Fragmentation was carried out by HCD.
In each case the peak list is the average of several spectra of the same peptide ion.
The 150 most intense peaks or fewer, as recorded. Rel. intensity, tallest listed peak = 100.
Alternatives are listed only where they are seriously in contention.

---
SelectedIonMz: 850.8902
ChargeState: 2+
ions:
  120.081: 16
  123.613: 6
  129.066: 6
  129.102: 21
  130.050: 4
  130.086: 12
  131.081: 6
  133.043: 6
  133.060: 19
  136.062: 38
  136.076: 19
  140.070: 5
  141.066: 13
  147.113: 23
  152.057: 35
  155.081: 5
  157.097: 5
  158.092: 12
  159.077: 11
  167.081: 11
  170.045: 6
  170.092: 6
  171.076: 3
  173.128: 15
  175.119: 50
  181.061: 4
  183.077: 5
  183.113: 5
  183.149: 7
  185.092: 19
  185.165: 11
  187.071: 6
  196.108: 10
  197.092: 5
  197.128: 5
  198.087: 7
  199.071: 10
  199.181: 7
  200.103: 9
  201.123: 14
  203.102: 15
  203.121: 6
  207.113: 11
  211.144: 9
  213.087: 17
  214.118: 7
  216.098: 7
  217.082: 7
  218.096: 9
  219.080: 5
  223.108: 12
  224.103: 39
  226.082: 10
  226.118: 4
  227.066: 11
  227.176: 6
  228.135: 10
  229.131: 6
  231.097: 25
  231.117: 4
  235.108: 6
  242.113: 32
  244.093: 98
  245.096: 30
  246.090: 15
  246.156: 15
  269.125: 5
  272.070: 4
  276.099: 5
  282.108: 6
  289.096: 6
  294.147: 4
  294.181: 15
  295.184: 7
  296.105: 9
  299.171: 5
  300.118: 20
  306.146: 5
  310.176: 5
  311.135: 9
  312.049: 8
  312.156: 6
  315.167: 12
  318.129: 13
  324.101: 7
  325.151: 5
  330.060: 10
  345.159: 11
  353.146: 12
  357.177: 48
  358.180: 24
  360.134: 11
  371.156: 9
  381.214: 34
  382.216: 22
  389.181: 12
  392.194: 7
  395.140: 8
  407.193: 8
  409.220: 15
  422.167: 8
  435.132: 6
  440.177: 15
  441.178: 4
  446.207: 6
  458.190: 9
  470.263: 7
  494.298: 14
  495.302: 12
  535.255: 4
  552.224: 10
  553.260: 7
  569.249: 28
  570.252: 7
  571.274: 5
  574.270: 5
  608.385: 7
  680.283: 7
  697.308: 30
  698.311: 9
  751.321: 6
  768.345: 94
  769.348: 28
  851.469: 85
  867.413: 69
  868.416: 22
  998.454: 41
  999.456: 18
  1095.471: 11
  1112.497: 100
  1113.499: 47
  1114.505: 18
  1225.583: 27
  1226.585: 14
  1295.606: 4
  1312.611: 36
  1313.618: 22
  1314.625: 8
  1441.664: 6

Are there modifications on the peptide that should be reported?
Yes. On the peptide: carbamidomethylation on C12.

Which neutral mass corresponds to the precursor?
First m/z − 1.00728, then × 2: 1699.766 Da.

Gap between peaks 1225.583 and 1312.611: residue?
A difference of 87.028 is observed; it matches serine (S), residue mass 87.032.

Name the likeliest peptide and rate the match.
GTTESINMVAQC[Carbamidomethyl]YAR - very high, 99%

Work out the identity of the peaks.
a2 (131.081), immonium C(cam) (133.043), immonium Y (136.076), b2-18 (141.066), y1-17 (158.092), b2 (159.077), internal SI-28 (173.128), y1 (175.119), internal SI-18 (183.113), internal TT-18 (185.092), internal ES-18 (199.071), internal AQ (200.103), internal SI (201.123), internal TT (203.102), internal MV-28 (203.121), internal YA-28 (207.113), internal TE-18 (213.087), internal ES (217.082), internal NM-28 (218.096), internal IN (228.135), y2-17 (229.131), internal TE (231.097), internal MV (231.117), internal YA (235.108), b3-18 (242.113), internal NM (246.090), y2 (246.156), internal QC[Carbamidomethyl] (289.096), internal C[Carbamidomethyl]Y-28 (296.105), internal VAQ (299.171), internal TES-18 (300.118), internal SIN (315.167), internal TES (318.129), internal C[Carbamidomethyl]Y (324.101), internal NMV (345.159), internal AQC[Carbamidomethyl] (360.134), b4-18 (371.156), y3-17 (392.194), internal C[Carbamidomethyl]YA (395.140), y3 (409.220), internal SINM (446.207), b5-18 (458.190), y4-17 (552.224), y4 (569.249), y4 isotope (570.252), b6-18 (571.274), y5-17 (680.283), y5 (697.308), y5 isotope (698.311), y6-17 (751.321), y6 (768.345), y6 isotope (769.348), y7 (867.413), y7 isotope (868.416), y8 (998.454), y8 isotope (999.456), y9-17 (1095.471), y9 (1112.497), y9 isotope (1113.499), y9 2nd isotope (1114.505), y10 (1225.583), y10 isotope (1226.585), y11 (1312.611), y11 isotope (1313.618), y11 2nd isotope (1314.625), y12 (1441.664)

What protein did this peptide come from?
Cysteine desulfurase CsdA (csdA, Q46925), residues 89 to 103.

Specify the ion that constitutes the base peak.
m/z 1112.497 is identified as y9, representing the last 9 residues (NMVAQCYAR), charge 1+.